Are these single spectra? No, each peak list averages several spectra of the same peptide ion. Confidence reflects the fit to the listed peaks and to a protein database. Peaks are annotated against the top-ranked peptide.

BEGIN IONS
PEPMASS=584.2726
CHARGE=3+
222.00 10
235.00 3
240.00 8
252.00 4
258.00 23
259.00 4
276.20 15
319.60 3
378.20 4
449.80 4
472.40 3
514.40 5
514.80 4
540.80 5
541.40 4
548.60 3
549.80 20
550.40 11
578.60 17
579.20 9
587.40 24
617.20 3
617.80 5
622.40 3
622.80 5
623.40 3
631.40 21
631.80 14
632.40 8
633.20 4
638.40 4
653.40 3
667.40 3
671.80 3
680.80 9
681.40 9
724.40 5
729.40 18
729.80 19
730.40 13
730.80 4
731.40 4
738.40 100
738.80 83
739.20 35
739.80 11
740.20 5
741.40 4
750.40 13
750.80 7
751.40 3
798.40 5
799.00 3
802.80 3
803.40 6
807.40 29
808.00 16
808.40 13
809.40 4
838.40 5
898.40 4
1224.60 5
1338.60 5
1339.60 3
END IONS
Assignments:
- y_2, 276.20
- y_5, 653.40
- y_6, 724.40
- y_12^2, 750.40
- y_13^2, 807.40
- b_2, 252.00
- b_5, 638.40
- b_7, 898.40
- b_7^2, 449.80
- b_8^2, 514.40
- b_9^2, 549.80
- b_10^2, 631.40
- b_11^2, 680.80
- b_12^2, 738.40
- b_13^2, 802.80
- y_2-H2O, 258.00
- b_2-NH3, 235.00
- b_12-H2O^2, 729.40
- prec-H2O^3, 578.60
Assignment: HNTREPYEAYVDEK (confidence 0.99)
Modifications: none | Theoretical neutral mass: 1749.7958 Da | Intensity explained: 43% | Cleavages seen: 10 of 13 | Order taken from the database: T3-E5, P6-Y7

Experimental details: Organism(s): Danio rerio. The experiment used CID for fragmentation. Expect fragment mass errors of up to 0.5 m/z.